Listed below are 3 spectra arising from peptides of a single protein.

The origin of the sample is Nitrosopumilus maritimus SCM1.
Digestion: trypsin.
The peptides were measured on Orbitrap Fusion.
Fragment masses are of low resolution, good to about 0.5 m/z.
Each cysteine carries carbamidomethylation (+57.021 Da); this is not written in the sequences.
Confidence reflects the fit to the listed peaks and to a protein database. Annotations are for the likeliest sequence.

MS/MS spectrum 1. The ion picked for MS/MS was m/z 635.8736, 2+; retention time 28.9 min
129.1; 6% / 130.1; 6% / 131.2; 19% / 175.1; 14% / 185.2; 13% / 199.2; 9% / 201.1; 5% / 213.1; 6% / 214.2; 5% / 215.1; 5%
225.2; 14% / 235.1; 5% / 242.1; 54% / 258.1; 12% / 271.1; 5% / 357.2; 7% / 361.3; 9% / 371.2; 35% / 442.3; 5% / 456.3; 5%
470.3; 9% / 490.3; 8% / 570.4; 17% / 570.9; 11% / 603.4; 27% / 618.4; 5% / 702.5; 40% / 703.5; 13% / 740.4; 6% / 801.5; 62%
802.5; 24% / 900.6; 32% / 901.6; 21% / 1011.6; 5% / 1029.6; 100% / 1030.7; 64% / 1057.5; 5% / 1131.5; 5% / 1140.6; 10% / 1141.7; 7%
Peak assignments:
- y1, 175.1
- b2-NH3, 225.2
- b2, 242.1
- y3, 361.3
- b3, 371.2
- a4, 442.3
- b4, 470.3
- y4, 490.3
- y10-H2O 2+, 570.4
- y5, 603.4
- y6, 702.5
- y6 isotope, 703.5
- y7, 801.5
- y7 isotope, 802.5
- y8, 900.6
- y8 isotope, 901.6
- y9-H2O, 1011.6
- y9, 1029.6
- y9 isotope, 1030.7
- y10-NH3, 1140.6
- y10-NH3 isotope, 1141.7
First choice: IQEVVVLESVR, 0.99

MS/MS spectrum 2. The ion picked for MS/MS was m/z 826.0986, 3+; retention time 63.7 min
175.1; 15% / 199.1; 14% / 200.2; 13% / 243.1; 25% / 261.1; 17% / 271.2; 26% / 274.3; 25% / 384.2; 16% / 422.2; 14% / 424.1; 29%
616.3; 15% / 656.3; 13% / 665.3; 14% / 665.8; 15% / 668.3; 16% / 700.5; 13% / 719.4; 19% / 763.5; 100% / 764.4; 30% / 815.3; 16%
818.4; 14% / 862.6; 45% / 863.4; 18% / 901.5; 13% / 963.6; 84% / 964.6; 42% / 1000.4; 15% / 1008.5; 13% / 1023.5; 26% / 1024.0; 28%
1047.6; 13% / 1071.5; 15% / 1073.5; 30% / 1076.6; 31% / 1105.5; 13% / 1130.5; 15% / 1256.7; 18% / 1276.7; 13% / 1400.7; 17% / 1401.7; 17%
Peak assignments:
- y1, 175.1
- a3, 243.1
- b3, 271.2
- b4, 384.2
- y5, 616.3
- b12-H2O 2+, 656.3
- b12 2+, 665.3
- y6, 763.5
- y6 isotope, 764.4
- y7, 862.6
- y7 isotope, 863.4
- y8, 963.6
- y8 isotope, 964.6
- b10, 1071.5
- y9, 1076.6
- y11, 1276.7
- b13, 1400.7
- b13 isotope, 1401.7
First choice: GVNLMADEKLEEAITVFEQALR, 0.99

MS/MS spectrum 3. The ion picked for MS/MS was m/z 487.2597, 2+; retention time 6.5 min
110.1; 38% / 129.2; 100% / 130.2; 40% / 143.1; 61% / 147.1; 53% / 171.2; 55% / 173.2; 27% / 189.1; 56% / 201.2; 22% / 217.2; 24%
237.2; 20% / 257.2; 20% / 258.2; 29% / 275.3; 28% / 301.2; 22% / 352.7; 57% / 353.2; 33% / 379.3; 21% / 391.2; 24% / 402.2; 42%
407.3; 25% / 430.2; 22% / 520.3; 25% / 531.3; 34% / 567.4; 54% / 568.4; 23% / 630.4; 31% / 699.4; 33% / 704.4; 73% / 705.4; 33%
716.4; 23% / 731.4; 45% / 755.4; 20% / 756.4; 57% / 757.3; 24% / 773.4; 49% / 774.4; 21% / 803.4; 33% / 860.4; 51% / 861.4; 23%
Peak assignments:
- Imm-H, 110.1
- y1-H2O, 129.2
- a2, 143.1
- y1, 147.1
- b2, 171.2
- y2-H2O, 257.2
- y2-NH3, 258.2
- y2, 275.3
- y5 2+, 352.7
- a4, 379.3
- y6 2+, 402.2
- b4, 407.3
- y4, 567.4
- y4 isotope, 568.4
- b6, 699.4
- y5, 704.4
- y5 isotope, 705.4
- y6, 803.4
First choice: GLVHYEQK, 0.99

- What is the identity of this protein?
  Tetratricopeptide TPR_2 repeat protein (Nmar_0681, A9A488).

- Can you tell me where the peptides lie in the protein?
  GVNLMADEKLEEAITVFEQALR (43-64), GLVHYEQK (111-118), IQEVVVLESVR (193-203).

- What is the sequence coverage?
  Of the 375 residues in the protein, the peptides cover 41, or 11%.